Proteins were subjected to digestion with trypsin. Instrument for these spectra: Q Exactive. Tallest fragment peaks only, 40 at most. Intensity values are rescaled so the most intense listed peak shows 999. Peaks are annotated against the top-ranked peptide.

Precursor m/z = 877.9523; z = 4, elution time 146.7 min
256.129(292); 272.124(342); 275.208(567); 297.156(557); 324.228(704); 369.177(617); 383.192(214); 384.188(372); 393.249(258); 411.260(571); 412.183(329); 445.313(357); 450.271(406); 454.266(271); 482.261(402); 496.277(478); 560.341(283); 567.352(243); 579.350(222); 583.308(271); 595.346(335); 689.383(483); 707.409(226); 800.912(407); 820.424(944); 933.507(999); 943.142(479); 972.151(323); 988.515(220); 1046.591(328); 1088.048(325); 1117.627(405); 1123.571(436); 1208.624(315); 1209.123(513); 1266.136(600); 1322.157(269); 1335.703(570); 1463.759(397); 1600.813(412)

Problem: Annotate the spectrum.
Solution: 256.13 (int(SPA)), 272.12 (b3), 275.21 (y2), 297.16 (int(PAQ)), 324.23 (int(PLI)), 369.18 (b4), 384.19 (int(SPAQ)), 411.26 (int(PLIS)), 412.18 (int(PAQN(deam))), 445.31 (y4), 454.27 (a5), 482.26 (b5), 560.34 (y5), 567.35 (a6), 579.35 (int(PLISPA)), 595.35 (b6), 689.38 (y6), 800.91 (y14 2+), 820.42 (y7), 933.51 (y8), 943.14 (y26 3+), 972.15 (y27 3+), 1046.59 (y9), 1088.05 (y19 2+), 1117.63 (y10), 1123.57 (y20 2+), 1208.62 (y22 2+), 1209.12 (y22 2+ M+1), 1266.14 (y23 2+), 1335.70 (y12), 1463.76 (y13), 1600.81 (y14)

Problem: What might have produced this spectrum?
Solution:
#1 GDVPLISPAQN(deam)GLAAENFIHQSMAIIMEDAVKK, 0.95